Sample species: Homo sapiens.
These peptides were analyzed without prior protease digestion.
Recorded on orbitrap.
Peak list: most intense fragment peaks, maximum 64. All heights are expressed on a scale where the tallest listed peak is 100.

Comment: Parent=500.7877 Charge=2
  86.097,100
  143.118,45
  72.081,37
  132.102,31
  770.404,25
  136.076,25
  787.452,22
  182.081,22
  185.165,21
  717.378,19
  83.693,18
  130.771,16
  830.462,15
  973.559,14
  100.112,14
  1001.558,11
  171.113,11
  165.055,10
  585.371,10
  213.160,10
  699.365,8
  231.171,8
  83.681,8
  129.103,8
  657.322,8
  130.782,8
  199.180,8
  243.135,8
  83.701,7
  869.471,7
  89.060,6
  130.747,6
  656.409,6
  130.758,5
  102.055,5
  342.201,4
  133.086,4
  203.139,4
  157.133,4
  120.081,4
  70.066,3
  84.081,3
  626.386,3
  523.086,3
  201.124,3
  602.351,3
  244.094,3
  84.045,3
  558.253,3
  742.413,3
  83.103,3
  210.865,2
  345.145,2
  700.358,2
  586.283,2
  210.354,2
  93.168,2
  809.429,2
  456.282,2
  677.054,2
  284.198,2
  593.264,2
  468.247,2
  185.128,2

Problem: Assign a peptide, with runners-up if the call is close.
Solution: KEQAEALVL (prob. 0.85) / anything else (prob. 0.15)

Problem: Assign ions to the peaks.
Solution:
72.08	V immonium
84.05	E-H2O immonium
84.08	K-NH3 immonium
86.10	L/I immonium
102.06	E immonium
132.10	y1+
213.16	y2-H2O+
231.17	y2+
586.28	b5+
657.32	b6+
742.41	a7+
770.40	b7+
869.47	b8+
Likely co-fragmented peptide: GLIDKVNEL [z=2] - b2+ 171.11, b3+ 284.20, y5+ 602.35, b6+ 626.39, y6+ 717.38, y7+ 830.46